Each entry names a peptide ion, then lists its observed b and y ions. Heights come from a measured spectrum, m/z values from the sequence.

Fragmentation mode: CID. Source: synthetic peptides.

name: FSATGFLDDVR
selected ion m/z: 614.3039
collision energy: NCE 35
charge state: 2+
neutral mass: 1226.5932
M/Z,Relative,Ion
175.119,0.017,y1+
235.108,0.081,b2+
274.187,0.817,y2+
306.145,0.027,b3+
309.166,0.002,y5++
389.214,0.285,y3+
407.193,0.104,b4+
411.211,0.013,y7++
461.735,0.041,y8++
464.214,0.063,b5+
497.254,0.086,y9++
504.241,0.255,y4+
540.770,0.023,y10++
617.325,0.052,y5+
724.366,0.057,b7+
764.394,0.364,y6+
821.415,1.000,y7+
839.393,0.074,b8+
922.463,0.804,y8+
954.420,0.732,b9+
993.500,0.290,y9+
1053.489,0.031,b10+
1080.532,0.078,y10+
END

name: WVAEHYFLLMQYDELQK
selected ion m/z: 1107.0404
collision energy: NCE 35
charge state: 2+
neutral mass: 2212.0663
M/Z,Relative,Ion
357.192,0.026,b3+
388.255,0.074,y3+
486.235,0.038,b4+
517.298,0.274,y4+
523.758,0.019,b8++
580.300,0.022,b9++
584.289,0.033,y9++
623.294,0.223,b5+
632.325,0.188,y5+
714.366,0.053,y11++
786.357,0.375,b6+
791.382,0.082,b12++
795.388,0.392,y6+
864.427,0.321,y13++
913.416,0.084,b14++
923.447,0.258,y7+
928.948,0.171,y14++
933.425,0.412,b7+
964.467,0.424,y15++
969.958,0.136,b15++
1014.001,0.084,y16++
1033.988,0.125,b16++
1046.509,0.573,b8+
1054.487,1.000,y8+
1159.594,0.552,b9+
1167.571,0.764,y9+
1280.656,0.553,y10+
1290.634,0.488,b10+
1418.693,0.225,b11+
1427.724,0.868,y11+
1581.756,0.211,b12+
1590.787,0.606,y12+
1696.783,0.299,b13+
1727.846,0.304,y13+
1825.825,0.147,b14+
1856.889,0.078,y14+
1927.926,0.094,y15+
1938.909,0.195,b15+
END

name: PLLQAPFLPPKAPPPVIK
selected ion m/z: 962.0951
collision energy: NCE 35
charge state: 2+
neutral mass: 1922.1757
M/Z,Relative,Ion
324.228,0.018,b3+
359.265,0.002,y3+
452.287,0.057,b4+
456.318,0.031,y4+
473.808,0.004,y9++
522.334,0.040,y10++
523.324,0.199,b5+
553.371,0.059,y5+
578.876,0.007,y11++
601.868,0.004,b11++
620.377,0.012,b6+
637.387,0.015,b12++
650.424,0.410,y6+
652.410,0.020,y12++
700.937,0.073,y13++
721.461,0.072,y7+
734.440,0.013,b14++
736.455,0.047,y14++
767.445,0.062,b7+
800.485,0.085,y15++
832.500,0.060,b16++
849.556,0.028,y8+
857.027,0.080,y16++
880.529,0.522,b8+
889.042,0.102,b17++
913.569,0.013,y17++
946.608,0.038,y9+
977.582,0.015,b9+
1043.661,1.000,y10+
1074.635,0.007,b10+
1156.745,0.060,y11+
1202.730,0.023,b11+
1273.767,0.299,b12+
1303.814,0.029,y12+
1370.819,0.031,b13+
1400.866,0.701,y13+
1467.872,0.006,b14+
1471.904,0.103,y14+
1599.962,0.008,y15+
1663.993,0.025,b16+
1713.046,0.001,y16+
1777.078,0.008,b17+
END

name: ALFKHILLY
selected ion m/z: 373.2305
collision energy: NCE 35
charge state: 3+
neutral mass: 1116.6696
M/Z,Relative,Ion
182.081,0.238,y1+
185.128,0.048,b2+
230.650,0.001,b4++
295.165,0.009,y2+
299.179,0.001,b5++
329.700,0.001,y5++
332.197,0.004,b3+
393.747,0.001,y6++
408.249,0.001,y3+
412.263,0.088,b7++
460.292,0.003,b4+
467.281,0.368,y7++
468.805,1.000,b8++
521.333,0.001,y4+
523.823,0.055,y8++
597.351,0.002,b5+
658.392,0.001,y5+
710.435,0.005,b6+
786.487,0.001,y6+
823.519,0.014,b7+
END

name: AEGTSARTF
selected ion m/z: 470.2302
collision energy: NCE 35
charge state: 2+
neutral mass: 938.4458
M/Z,Relative,Ion
166.086,0.045,y1+
201.087,0.400,b2+
258.108,0.057,b3+
267.134,0.073,y2+
291.156,0.003,y5++
337.167,0.002,b7++
359.156,0.173,b4+
370.190,0.049,y7++
387.691,0.041,b8++
423.235,0.104,y3+
434.712,0.058,y8++
446.188,0.050,b5+
494.272,0.220,y4+
517.225,0.026,b6+
581.304,0.468,y5+
673.326,0.120,b7+
682.352,0.103,y6+
739.373,1.000,y7+
774.374,0.091,b8+
868.416,0.005,y8+
END

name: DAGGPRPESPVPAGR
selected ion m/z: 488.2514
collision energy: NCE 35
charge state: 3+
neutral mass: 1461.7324
M/Z,Relative,Ion
152.092,0.001,y3++
175.119,0.003,y1+
187.071,0.087,b2+
200.619,0.129,y4++
232.140,0.007,y2+
244.093,0.018,b3+
250.153,0.001,y5++
277.638,0.001,b6++
298.679,0.127,y6++
301.114,0.092,b4+
303.178,0.025,y3+
326.164,0.001,b7++
342.195,0.030,y7++
390.685,0.012,b8++
398.167,0.001,b5+
400.230,0.624,y4+
434.201,0.063,b9++
455.243,0.043,y9++
482.728,0.012,b10++
499.299,0.015,y5+
532.262,0.434,b11++
533.294,0.223,y10++
554.268,0.020,b6+
580.788,0.005,b12++
581.820,0.222,y11++
596.352,0.050,y6+
610.331,0.110,y12++
616.307,0.003,b13++
638.841,1.000,y13++
644.818,0.001,b14++
651.321,0.004,b7+
674.360,0.003,y14++
683.383,0.012,y7+
780.363,0.016,b8+
812.426,0.001,y8+
867.396,0.066,b9+
909.479,0.002,y9+
964.448,0.001,b10+
1063.517,0.050,b11+
1065.580,0.005,y10+
1162.633,0.001,y11+
END

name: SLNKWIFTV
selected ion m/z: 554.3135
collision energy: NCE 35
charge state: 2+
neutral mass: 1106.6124
M/Z,Relative,Ion
201.123,0.109,b2+
219.134,0.276,y2+
222.134,0.009,b4++
315.166,0.051,b3+
315.174,0.051,b5++
366.202,0.180,y3+
397.234,0.079,y6++
443.261,0.141,b4+
445.250,0.193,b7++
454.255,0.253,y7++
479.286,0.145,y4+
495.774,1.000,b8++
510.797,0.368,y8++
629.341,0.059,b5+
665.366,0.079,y5+
742.425,0.368,b6+
793.461,0.048,y6+
889.493,0.546,b7+
907.504,0.231,y7+
990.541,0.254,b8+
END

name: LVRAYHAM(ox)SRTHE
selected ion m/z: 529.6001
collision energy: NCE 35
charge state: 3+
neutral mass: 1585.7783
M/Z,Relative,Ion
185.134,0.024,b3++
213.160,0.013,b2+
271.638,0.002,y4++
285.119,0.063,y2+
302.184,0.007,b5++
315.154,0.015,y5++
369.261,0.037,b3+
370.714,1.000,b6++
386.167,0.036,y3+
388.671,0.067,y6++
406.232,0.931,b7++
424.190,0.438,y7++
440.298,0.036,b4+
479.750,0.230,b8++
492.719,0.151,y8++
523.266,0.058,b9++
542.268,0.054,y4+
574.251,0.013,y9++
601.317,0.077,b10++
603.361,0.170,b5+
609.770,0.073,y10++
629.300,0.374,y5+
651.840,0.091,b11++
720.370,0.823,b12++
737.354,0.054,y12++
740.420,0.518,b6+
776.336,0.324,y6+
811.457,0.037,b7+
847.373,0.195,y7+
1218.532,0.002,y10+
END